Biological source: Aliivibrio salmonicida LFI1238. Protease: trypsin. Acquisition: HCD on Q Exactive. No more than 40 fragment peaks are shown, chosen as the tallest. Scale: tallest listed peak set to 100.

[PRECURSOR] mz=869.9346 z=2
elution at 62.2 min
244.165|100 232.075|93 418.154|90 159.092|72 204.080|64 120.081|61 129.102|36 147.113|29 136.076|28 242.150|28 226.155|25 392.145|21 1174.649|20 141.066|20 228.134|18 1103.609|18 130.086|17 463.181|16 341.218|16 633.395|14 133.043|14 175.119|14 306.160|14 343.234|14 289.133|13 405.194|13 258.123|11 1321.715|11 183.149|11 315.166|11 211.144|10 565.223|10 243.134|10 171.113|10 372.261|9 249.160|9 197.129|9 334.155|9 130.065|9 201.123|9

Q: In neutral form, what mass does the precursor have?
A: 1737.855 Da = 2 × (m/z − 1.00728).

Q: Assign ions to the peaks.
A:
ion	m/z
immonium F	120.08
y1-H2O	129.10
y1-NH3	130.09
a1	133.04
y1	147.11
immonium W	159.09
int. VP	197.13
int. SL	201.12
a2	204.08
y2-H2O	226.16
b2	232.08
int. EL	243.13
y2	244.17
int. AW	258.12
int. WF-CO	306.16
int. NSL	315.17
int. WF	334.16
y3	343.23
int. AWF	405.19
b3	418.15
b4	565.22
y10	1103.61
y11	1174.65
y12	1321.72

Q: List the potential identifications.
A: C(cam)AWFAGELFNSLVPK, 99%

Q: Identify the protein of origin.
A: Extracellular protein (VSAL_II0252, B6EQM9), residues 180 to 194.

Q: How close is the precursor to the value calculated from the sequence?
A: The theoretical m/z is 869.9347, which gives an error of -0.1 ppm.

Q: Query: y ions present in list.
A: y1, y2, y3, y10, y11 and y12.